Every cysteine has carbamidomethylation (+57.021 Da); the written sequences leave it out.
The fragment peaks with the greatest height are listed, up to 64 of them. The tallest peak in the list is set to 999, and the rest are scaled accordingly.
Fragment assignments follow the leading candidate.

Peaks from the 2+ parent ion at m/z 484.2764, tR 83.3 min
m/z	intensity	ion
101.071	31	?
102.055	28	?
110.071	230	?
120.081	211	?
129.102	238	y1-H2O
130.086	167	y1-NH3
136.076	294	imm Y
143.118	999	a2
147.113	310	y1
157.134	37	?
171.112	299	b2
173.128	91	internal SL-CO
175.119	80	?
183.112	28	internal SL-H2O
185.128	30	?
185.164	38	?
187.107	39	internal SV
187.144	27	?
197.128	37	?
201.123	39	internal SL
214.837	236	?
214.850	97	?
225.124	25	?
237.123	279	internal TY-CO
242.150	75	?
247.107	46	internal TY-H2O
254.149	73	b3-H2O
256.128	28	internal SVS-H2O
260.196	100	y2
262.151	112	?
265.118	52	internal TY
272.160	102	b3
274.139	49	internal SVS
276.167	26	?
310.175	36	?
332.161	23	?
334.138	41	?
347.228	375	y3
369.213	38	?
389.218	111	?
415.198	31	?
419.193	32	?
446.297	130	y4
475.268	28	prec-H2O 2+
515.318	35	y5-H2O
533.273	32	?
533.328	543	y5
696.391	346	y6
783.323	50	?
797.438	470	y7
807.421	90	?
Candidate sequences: {"GLTYSVSLK": "near certain, 99%"}
Theoretical neutral mass: 966.5386 Da
Precursor mass error: -0.4 ppm

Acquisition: Experimental condition: organism: microbial mat metagenome (Epsilon- and Gammaproteobacteria); material: filamentous microbial biofilm; setting: shallow-water marine gas vent, about 3 m depth; extract: total protein, Laemmli buffer and urea, in-gel trypsin digest; method: label-free nanoLC-MS/MS, C18, Q Exactive HF, data-dependent acquisition. Proteolysis: trypsin.